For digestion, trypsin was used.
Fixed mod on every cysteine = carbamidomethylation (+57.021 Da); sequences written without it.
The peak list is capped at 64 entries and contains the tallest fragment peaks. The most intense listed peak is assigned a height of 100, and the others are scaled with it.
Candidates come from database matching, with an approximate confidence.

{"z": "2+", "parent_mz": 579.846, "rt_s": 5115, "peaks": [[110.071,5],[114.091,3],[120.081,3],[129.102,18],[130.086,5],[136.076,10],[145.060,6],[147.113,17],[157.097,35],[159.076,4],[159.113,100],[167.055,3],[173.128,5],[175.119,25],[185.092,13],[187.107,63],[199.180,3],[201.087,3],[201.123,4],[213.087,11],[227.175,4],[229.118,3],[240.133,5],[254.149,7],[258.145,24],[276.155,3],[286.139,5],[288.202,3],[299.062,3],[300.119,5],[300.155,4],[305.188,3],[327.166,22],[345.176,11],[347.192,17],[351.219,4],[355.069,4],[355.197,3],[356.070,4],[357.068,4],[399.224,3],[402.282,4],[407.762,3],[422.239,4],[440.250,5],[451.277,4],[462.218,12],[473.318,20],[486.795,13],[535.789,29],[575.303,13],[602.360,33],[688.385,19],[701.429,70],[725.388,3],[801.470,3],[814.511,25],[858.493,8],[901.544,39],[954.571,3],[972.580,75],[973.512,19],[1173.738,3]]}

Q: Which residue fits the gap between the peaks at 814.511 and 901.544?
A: The peaks are 87.033 apart, matching serine (S) with residue mass 87.032.

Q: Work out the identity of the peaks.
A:
ion	m/z
y1+ +R	175.119
y3+ +VK	402.282
y4+ +A	473.318
y5+ +E	602.360
y6+ +V	701.429
y6++	351.219
y7+ +I	814.511
y7++	407.762
y8+ +S	901.544
y8++	451.277
y9+ +A	972.580
y9++	486.795
b2+ +SV	187.107
b3+ +A	258.145
b4+ +S	345.176
y9-H2O+	954.571
b3-H2O+	240.133
b4-H2O+	327.166
b5-H2O+	440.250
a2+	159.113
int. AS	159.076
int. SI-CO	173.128
int. EA	201.087
int. SI	201.123
int. VE	229.118
int. VEA	300.155
int. VEAV	399.224

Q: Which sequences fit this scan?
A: SVASIVEAVKR (near certain, 99%)

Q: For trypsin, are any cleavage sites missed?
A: 1 found, after K10.

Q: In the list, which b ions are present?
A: b2, b3 and b4.

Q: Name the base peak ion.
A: Assignment for m/z 159.113: a2+, i.e. the first 2 residues (SV), charge 1+, minus CO.